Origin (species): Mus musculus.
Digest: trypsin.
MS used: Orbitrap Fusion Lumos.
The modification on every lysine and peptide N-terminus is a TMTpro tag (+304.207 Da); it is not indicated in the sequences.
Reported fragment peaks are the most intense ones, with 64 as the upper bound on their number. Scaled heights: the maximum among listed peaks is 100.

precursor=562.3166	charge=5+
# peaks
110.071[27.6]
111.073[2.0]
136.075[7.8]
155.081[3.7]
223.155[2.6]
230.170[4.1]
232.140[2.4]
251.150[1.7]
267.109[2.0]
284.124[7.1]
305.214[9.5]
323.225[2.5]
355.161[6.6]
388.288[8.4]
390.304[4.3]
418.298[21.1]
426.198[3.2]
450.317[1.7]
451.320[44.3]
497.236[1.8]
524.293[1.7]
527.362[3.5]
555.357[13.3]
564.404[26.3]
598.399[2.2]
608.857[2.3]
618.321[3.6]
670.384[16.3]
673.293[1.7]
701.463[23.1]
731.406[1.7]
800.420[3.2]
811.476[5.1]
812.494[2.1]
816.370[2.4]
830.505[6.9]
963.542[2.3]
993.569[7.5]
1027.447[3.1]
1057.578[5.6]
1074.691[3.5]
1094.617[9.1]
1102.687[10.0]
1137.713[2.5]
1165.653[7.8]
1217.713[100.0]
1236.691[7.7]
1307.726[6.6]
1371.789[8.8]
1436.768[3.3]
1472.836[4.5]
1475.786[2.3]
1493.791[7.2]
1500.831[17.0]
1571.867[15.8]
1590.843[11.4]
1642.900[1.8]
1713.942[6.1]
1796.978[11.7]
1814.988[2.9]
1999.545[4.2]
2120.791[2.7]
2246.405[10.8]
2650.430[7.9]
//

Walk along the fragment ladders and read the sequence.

From precursor m/z 562.3166 and charge 5+, the neutral mass comes to 2806.547 Da.

The y series is read from the C-terminus and starts from water plus a proton (19.018):
y1 451.320: +432.302 = K(+304.21)
y2 564.404: +113.084 = L/I
y3 701.463: +137.059 = H
y4 830.505: +129.042 = E
y5 993.569: +163.064 = Y
y6 1094.617: +101.048 = T
y7 1165.653: +71.036 = A
y8 1236.691: +71.038 = A
y9 1307.726: +71.035 = A
y10 1436.768: +129.042 = E
y11 1493.791: +57.023 = G
y12 1590.843: +97.052 = P
Interval from the last y ion to the full peptide (MH+): 1216.71 = a gap (residues unknown)

The b series goes from the N-terminus, and its starting value is a proton (1.007):
b1 418.298: +417.291 = L/I with the terminal +304.21
b2 555.357: +137.059 = H
b3 670.384: +115.027 = D
b4 1102.687: +432.303 = K(+304.21)
b5 1217.713: +115.026 = D
b7 1371.789: +154.076 = a gap that fits G + P (order open)
b8 1500.831: +129.042 = E
b9 1571.867: +71.036 = A
b10 1642.900: +71.033 = A
b11 1713.942: +71.042 = A
b12 1814.988: +101.046 = T

The match is the peptide LHDKDPGEAAATYEHIK. Its calculated mass is 2806.544 Da. Telling L from I takes more than these masses.

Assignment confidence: secure, 99%
Labelled peaks: 110.071 [H immonium], 111.073 [H immonium iso1], 136.075 [Y immonium], 155.081 [int PG], 223.155 [int HI-CO], 251.150 [int HI], 267.109 [int EH], 284.124 [int PGE], 305.214 [intact tag], 355.161 [int PGEA], 390.304 [a1], 418.298 [b1], 426.198 [int PGEAA], 451.320 [y1], 497.236 [int PGEAAA], 527.362 [a2], 555.357 [b2], 564.404 [y2], 670.384 [b3], 701.463 [y3], 800.420 [int HDKD], 812.494 [y4-H2O], 830.505 [y4], 993.569 [y5], 1074.691 [a4], 1094.617 [y6], 1102.687 [b4], 1165.653 [y7], 1217.713 [b5], 1236.691 [y8], 1307.726 [y9], 1371.789 [b7], 1436.768 [y10], 1472.836 [a8], 1475.786 [y11-H2O], 1493.791 [y11], 1500.831 [b8], 1571.867 [b9], 1590.843 [y12], 1642.900 [b10], 1713.942 [b11], 1796.978 [b12-H2O], 1814.988 [b12]